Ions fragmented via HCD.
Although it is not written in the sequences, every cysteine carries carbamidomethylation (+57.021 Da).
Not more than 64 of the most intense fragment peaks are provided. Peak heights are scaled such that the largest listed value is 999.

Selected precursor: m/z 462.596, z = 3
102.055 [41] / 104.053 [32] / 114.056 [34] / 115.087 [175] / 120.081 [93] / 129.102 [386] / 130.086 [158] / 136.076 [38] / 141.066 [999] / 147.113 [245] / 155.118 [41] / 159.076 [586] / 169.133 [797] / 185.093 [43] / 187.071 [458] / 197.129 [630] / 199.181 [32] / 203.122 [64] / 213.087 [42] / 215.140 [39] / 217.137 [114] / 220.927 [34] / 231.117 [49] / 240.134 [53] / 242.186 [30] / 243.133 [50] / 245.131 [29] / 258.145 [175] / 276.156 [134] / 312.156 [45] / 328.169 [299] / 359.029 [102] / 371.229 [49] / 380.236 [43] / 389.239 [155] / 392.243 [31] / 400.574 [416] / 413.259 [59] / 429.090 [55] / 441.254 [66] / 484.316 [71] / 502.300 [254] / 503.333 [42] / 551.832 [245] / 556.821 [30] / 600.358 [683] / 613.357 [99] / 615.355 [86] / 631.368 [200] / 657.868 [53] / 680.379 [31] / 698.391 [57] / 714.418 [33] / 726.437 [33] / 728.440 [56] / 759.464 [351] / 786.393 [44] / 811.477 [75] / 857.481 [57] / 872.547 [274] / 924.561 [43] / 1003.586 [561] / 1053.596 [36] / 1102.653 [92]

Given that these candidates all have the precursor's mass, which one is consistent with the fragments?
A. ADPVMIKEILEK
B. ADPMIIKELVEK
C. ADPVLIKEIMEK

Choose A, ADPVMIKEILEK. Matches (b and y ions) = 14 for A, 7 for B and 9 for C.

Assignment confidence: high, 99%
Assigned peaks:
- 102.055: immonium E
- 104.053: immonium M
- 129.102: y1-18
- 130.086: y1-17
- 147.113: y1
- 159.076: a2
- 169.133: int PV-28
- 185.093: int DP-28
- 187.071: b2
- 197.129: int PV
- 203.122: int VM-28
- 213.087: int DP
- 215.140: int EI-28
- 217.137: int MI-28
- 231.117: int VM
- 242.186: int IK
- 243.133: int EI
- 245.131: int MI
- 258.145: y2-18
- 276.156: y2
- 312.156: int DPV
- 328.169: int PVM
- 371.229: y3-18
- 380.236: y6^2
- 389.239: y3
- 400.574: y10^3
- 441.254: int PVMI
- 484.316: y4-18
- 502.300: y8^2
- 551.832: y9^2
- 600.358: y10^2
- 613.357: y5-18
- 631.368: y5
- 657.868: y11^2
- 698.391: int PVMIKE
- 759.464: y6
- 872.547: y7
- 1003.586: y8
- 1102.653: y9